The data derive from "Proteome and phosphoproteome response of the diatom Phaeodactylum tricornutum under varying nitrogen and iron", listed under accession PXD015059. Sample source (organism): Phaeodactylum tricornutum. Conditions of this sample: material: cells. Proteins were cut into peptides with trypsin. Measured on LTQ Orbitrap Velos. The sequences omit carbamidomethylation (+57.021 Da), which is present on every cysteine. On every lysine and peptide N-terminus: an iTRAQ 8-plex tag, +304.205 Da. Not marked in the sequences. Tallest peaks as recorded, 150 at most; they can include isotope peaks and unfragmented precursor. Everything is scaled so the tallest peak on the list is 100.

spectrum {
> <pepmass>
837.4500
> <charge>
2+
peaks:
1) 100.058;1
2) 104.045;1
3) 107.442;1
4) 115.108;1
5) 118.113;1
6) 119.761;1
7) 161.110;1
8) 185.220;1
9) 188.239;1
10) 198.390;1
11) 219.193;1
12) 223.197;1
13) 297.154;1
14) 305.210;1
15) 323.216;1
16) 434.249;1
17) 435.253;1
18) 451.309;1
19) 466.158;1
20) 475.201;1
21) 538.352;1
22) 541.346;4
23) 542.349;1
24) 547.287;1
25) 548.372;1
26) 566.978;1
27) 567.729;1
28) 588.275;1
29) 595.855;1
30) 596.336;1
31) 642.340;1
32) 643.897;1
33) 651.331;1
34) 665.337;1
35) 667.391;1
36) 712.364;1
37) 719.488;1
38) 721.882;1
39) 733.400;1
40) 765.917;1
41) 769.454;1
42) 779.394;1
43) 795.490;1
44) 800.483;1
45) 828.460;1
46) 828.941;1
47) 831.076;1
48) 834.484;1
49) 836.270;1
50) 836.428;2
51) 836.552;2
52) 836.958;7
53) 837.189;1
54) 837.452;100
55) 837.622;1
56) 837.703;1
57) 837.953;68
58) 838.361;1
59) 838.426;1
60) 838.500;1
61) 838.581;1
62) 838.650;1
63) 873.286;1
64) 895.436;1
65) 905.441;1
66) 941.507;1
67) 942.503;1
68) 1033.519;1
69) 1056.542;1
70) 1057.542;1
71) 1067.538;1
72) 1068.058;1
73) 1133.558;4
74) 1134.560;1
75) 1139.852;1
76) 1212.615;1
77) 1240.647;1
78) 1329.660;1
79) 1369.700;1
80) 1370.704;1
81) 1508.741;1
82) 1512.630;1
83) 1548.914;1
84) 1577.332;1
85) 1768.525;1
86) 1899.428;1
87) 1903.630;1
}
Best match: EAIDGN[Deamidated]LDPVIGR 98%
Mods: deamidation on N6 | Chemical formula: C65[13C]7H120N19[15N]O25 | Monoisotopic mass: 1672.8939 Da | Matched intensity: 87% | From protein: ATP-dependent clp protease ATP-binding subunit (clpC, A0A6B9XNB8) | Measured neutral mass: 1672.885 Da | Order not shown by the fragments: A2-I3, G5-N6, L7-D8, P9-V10, I11-R13
Peak assignments: 541.346 (y5), 769.454 (y7), 941.507 (y9), 1056.542 (y10), 1240.647 (y12), 434.249 (b1), 733.400 (b4), 905.441 (b6), 1133.558 (b8), 1329.660 (b10), 1212.615 (b9-H2O), 828.460 (parent-H2O++), 828.941 (parent-NH3++), 837.452 (parent++), 305.210 (intact tag), 115.108 (reporter), 118.113 (reporter), 435.253 (b1 isotope), 542.349 (y5 isotope), 837.953 (parent++ isotope), 942.503 (y9 isotope), 1057.542 (y10 isotope), 1134.560 (b8 isotope)